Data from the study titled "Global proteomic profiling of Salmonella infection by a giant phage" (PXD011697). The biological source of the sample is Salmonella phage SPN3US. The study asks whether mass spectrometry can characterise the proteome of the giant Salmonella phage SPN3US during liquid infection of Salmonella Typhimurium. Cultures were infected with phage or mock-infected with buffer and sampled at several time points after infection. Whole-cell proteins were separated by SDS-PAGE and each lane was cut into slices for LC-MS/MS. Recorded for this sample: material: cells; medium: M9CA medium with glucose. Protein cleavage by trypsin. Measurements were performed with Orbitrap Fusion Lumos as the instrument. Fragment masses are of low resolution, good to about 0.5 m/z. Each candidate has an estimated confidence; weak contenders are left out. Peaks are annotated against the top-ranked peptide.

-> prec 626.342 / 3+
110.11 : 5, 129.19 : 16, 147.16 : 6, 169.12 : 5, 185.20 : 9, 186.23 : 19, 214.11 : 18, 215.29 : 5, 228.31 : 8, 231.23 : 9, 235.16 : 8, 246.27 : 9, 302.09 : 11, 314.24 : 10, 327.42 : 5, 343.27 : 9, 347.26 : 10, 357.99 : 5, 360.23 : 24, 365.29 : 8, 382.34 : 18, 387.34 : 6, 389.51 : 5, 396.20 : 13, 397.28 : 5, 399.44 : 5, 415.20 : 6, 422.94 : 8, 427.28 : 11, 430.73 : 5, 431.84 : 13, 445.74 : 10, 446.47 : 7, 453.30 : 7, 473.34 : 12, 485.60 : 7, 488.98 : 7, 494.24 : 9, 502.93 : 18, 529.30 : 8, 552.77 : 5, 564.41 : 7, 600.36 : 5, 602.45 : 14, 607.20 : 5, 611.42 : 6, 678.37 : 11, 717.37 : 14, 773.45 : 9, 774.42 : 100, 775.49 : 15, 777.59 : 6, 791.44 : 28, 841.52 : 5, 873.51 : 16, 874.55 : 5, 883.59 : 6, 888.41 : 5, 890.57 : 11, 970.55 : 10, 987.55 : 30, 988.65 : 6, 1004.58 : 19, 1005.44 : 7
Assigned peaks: 147.16 is y1 +K | 246.27 is y2 +V | 360.23 is y3 +N | 473.34 is y4 +I | 602.45 is y5 +E | 717.37 is y6 +D | 774.42 is y7 +G | 873.51 is y8 +V | 987.55 is y9 +N | 600.36 is y11++ +IV | 365.29 is b3 +VKH | 678.37 is b6 +PSE | 791.44 is b7 +I | 396.20 is b7++ | 890.57 is b8 +V | 445.74 is b8++ | 1004.58 is b9 +N | 502.93 is b9++ | 129.19 is y1-H2O | 343.27 is y3-NH3 | 970.55 is y9-NH3 | 347.26 is b3-H2O | 773.45 is b7-H2O | 110.11 is imm H | 775.49 is y7 iso1 | 874.55 is y8 iso1 | 988.65 is y9 iso1 | 1005.44 is b9 iso1
Hits:
#1 VKHPSEIVNVGDEINVK (confidence 0.99)
Chemical formula: C82H137N23O27; Cleavages seen: 12 of 16; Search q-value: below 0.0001